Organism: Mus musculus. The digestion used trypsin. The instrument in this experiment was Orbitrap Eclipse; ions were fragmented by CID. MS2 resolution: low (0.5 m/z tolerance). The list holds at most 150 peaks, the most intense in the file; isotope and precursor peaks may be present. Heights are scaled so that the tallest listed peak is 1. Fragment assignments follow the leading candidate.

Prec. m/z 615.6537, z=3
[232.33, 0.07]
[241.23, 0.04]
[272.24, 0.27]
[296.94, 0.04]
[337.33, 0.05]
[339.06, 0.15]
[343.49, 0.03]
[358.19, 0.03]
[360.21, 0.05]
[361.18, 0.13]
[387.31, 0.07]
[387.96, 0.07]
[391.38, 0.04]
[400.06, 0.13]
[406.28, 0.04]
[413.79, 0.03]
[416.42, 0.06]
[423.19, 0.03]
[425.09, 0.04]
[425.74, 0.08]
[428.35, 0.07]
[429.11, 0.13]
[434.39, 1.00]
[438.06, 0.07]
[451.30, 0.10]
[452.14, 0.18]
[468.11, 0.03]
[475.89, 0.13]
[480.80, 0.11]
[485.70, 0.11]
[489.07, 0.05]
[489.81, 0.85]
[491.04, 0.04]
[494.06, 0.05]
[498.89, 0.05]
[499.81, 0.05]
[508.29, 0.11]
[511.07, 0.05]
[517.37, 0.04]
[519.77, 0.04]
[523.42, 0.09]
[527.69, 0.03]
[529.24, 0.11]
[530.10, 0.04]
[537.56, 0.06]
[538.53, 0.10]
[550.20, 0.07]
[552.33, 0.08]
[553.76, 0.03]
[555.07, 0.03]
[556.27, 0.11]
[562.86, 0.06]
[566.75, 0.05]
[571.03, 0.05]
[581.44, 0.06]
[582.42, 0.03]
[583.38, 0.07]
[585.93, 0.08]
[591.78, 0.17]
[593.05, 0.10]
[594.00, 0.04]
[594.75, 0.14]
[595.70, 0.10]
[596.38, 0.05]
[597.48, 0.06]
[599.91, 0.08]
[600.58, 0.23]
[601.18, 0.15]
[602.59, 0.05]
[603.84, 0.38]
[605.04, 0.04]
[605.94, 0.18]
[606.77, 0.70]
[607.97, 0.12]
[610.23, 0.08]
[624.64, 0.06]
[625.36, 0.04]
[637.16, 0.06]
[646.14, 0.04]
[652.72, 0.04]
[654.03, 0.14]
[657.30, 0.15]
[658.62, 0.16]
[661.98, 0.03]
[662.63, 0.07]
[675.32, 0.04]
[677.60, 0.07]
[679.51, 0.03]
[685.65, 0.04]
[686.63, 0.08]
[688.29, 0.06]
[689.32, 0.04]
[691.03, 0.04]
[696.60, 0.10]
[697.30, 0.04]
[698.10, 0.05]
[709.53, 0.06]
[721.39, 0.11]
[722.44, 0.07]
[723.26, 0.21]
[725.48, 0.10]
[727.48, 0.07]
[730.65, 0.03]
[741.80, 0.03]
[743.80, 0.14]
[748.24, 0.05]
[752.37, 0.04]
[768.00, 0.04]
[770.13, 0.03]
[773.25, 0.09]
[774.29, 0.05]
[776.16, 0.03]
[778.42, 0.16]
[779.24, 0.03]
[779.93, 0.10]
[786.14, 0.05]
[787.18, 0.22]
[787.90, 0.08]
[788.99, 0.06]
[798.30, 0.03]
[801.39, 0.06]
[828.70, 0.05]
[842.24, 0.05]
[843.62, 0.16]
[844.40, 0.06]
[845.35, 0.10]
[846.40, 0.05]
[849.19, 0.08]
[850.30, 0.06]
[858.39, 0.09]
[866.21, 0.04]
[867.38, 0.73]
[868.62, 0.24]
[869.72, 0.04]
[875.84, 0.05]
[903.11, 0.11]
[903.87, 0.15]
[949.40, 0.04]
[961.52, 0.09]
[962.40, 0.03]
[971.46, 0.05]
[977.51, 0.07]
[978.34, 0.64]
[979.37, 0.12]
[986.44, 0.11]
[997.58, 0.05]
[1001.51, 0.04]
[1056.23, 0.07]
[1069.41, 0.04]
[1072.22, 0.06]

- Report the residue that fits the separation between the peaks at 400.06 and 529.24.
  The observed gap, 129.18, agrees with the residue mass of glutamate (E), 129.04.

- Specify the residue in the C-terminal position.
  Arginine, R.

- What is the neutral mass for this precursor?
  Subtract 1.00728 from the m/z and multiply the result by 3: 1843.939 Da.

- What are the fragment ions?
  [(272.24, "y2"), (400.06, "y3"), (529.24, "y4"), (657.30, "y5"), (867.38, "y7"), (434.39, "y7++"), (406.28, "b1"), (721.39, "b3"), (978.34, "b5"), (538.53, "b6++"), (594.75, "b7++"), (723.26, "b9++"), (585.93, "b7-H2O++"), (489.81, "b5++ or y8-H2O++"), (530.10, "y4 isotope"), (979.37, "b5 isotope")]

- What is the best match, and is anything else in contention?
    [TMTpro]-TWEQEPLQEQPR - confident

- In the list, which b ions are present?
  b1, b3, b5, b6, b7 and b9.

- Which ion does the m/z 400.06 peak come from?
  It is y3 at m/z 400.06: the last 3 residues (QPR), charge 1+.